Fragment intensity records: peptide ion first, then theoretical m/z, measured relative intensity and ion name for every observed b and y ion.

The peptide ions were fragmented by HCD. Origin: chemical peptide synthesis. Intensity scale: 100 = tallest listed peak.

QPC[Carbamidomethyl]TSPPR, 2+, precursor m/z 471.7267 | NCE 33
175.1190	100	y1
226.1186	10	b2
272.1717	12	y2
369.2245	14	y3
456.2565	6	y4
557.3042	5	y5

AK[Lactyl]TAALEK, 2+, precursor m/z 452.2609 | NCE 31
147.1128	24	y1
258.1448	10	b5^2
272.1605	38	b2
276.1554	15	y2
316.6843	1	y6^2
373.2082	11	b3
379.2082	1	b7^2
389.2395	10	y3
416.7424	17	y7^2
444.2453	4	b4
460.2766	10	y4
515.2824	3	b5
531.3137	22	y5
628.3665	1	b6
632.3614	100	y6
757.4091	1	b7
832.4775	5	y7

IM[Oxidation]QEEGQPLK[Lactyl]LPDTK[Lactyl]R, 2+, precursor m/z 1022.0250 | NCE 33
175.1190	15	y1
261.1267	12	b2
375.2350	2	y2
389.1853	8	b3
476.2827	24	y3
518.2279	9	b4
591.3097	3	y4
647.2705	5	b5
688.3624	69	y5
704.2920	3	b6
801.4465	38	y6
832.3505	4	b7
1001.5626	15	y7
1114.6466	4	y8
1211.6995	100	y9
1339.7579	5	y10
1396.7794	27	y11
1525.8220	12	y12
1654.8646	6	y13
1782.9232	6	y14

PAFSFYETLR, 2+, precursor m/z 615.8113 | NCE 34
169.0972	67	b2
175.1190	23	y1
288.2030	6	y2
316.1656	12	b3
341.1819	1	y5^2
389.2507	15	y3
403.1976	5	b4
518.2933	11	y4
550.2660	1	b5
681.3566	33	y5
828.4250	36	y6
915.4570	79	y7
1062.5255	100	y8
1133.5626	67	y9

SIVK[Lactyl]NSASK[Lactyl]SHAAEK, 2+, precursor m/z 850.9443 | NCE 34
147.1128	18	y1
201.1234	99	b2
276.1554	23	y2
300.1918	52	b3
418.2296	29	y4
555.2885	23	y5
642.3206	45	y6
701.3521	25	y12^2
750.8863	28	y13^2
842.4366	21	y7
929.4687	38	y8
1000.5058	38	y9
1087.5378	57	y10
1201.5808	100	y11
1401.6969	48	y12
1500.7653	27	y13

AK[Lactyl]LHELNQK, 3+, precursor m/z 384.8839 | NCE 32
147.1128	32	y1
195.1108	3	y3^2
251.6528	1	y4^2
261.6554	13	b4^2
272.1605	33	b2
275.1714	8	y2
316.1741	1	y5^2
326.1767	14	b5^2
382.7187	4	b6^2
384.7036	100	y6^2
389.2143	17	y3
439.7402	6	b7^2
441.2456	77	y7^2
502.2984	21	y4
503.7694	1	b8^2
522.3035	14	b4
541.3036	66	y8^2
631.3409	50	y5
651.3461	13	b5
764.4301	9	b6
768.3999	21	y6
878.4730	6	b7
881.4839	2	y7

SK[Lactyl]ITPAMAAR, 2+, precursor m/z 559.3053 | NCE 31
175.1190	17	y1
246.1561	3	y2
288.1554	100	b2
308.6654	5	y6^2
317.1932	2	y3
359.1892	1	y7^2
401.2395	25	b3
448.2337	3	y4
502.2871	10	b4
515.7893	2	y9^2
519.2708	3	y5
616.3235	58	y6
670.3770	1	b6
717.3712	70	y7
801.4175	1	b7
830.4553	72	y8

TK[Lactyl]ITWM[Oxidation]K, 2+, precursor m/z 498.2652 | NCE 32
147.1128	35	y1
294.1482	43	y2
302.1711	100	b2
347.6833	1	y5^2
415.2551	22	b3
425.2124	7	b6^2
447.7413	13	y6^2
480.2275	44	y3
516.3028	5	b4
581.2752	50	y4
694.3593	88	y5
849.4175	5	b6
894.4753	9	y6

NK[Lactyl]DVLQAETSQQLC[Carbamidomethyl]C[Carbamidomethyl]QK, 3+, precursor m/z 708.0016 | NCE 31
147.1128	59	y1
265.1345	2	b4^2
275.1714	14	y2
315.1663	72	b2
321.6765	12	b5^2
385.7058	52	b6^2
421.2243	26	b7^2
430.1932	83	b3
485.7456	3	b8^2
526.2366	2	y8^2
529.2617	100	b4
536.2695	9	b9^2
641.2817	5	y10^2
642.3457	60	b5
707.8441	81	b12^2
770.4043	45	b6
797.3716	2	y13^2
836.3753	10	y6
841.4414	55	b7
970.4840	14	b8
1071.5317	6	b9
1152.5135	1	y9
1158.5637	1	b10
1286.6223	3	b11
1593.7360	2	y13

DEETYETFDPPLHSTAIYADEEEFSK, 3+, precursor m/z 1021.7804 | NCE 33
147.1128	12	y1
234.1448	22	y2
245.0768	67	b2
374.1194	27	b3
381.2133	24	y3
475.1671	15	b4
510.2558	16	y4
639.2985	10	y5
768.3410	15	y6
813.8677	5	y14^2
883.3680	13	y7
918.9362	4	y16^2
954.4051	18	y8
967.4625	100	y17^2
1117.4684	16	y9
1230.5525	8	y10
1301.5896	6	y11
1402.6372	12	y12
1489.6693	16	y13
1626.7281	6	y14
1933.9178	4	y17

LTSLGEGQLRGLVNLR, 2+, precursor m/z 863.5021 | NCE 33
175.1190	53	y1
215.1390	9	b2
288.2030	34	y2
302.1711	93	b3
402.2459	100	y3
415.2551	62	b4
501.3144	59	y4
601.3192	16	b6
613.3486	2	b12^2
614.3984	29	y5
671.4199	1	y6
776.4463	2	b15^2
1112.6058	2	b11
1225.6899	8	b12